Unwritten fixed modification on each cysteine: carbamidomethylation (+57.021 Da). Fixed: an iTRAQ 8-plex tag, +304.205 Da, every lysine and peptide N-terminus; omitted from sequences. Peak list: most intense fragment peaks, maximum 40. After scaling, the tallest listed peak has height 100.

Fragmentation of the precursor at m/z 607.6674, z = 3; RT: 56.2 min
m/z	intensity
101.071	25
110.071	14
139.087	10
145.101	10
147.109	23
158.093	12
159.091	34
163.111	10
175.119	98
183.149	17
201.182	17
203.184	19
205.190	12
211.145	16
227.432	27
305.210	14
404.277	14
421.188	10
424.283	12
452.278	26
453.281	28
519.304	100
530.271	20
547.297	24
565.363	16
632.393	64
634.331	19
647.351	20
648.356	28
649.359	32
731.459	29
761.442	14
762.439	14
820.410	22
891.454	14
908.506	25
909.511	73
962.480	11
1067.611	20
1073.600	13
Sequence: VDIVQAAWSPFQR
How sure: near certain, 99%
Theoretical neutral mass: 1819.9888 Da
Mass error: -4.6 ppm
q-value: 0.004
Precursor neutral mass: 1819.980 Da
Residues the ladder does not order: P10-Q12
Identified fragments:
175.119  y1
547.297  y4
634.331  y5
820.410  y6
891.454  y7
962.480  y8
404.277  b1
519.304  b2
632.393  b3
731.459  b4
158.093  y1-NH3
530.271  y4-NH3
101.071  imm(Q)
159.091  imm(W)
305.210  whole tag

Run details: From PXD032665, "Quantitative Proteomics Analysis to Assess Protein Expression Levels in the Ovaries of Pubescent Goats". The sample originates from Capra hircus. Proteins were proteolysed with trypsin. Analysis was carried out on Q Exactive HF.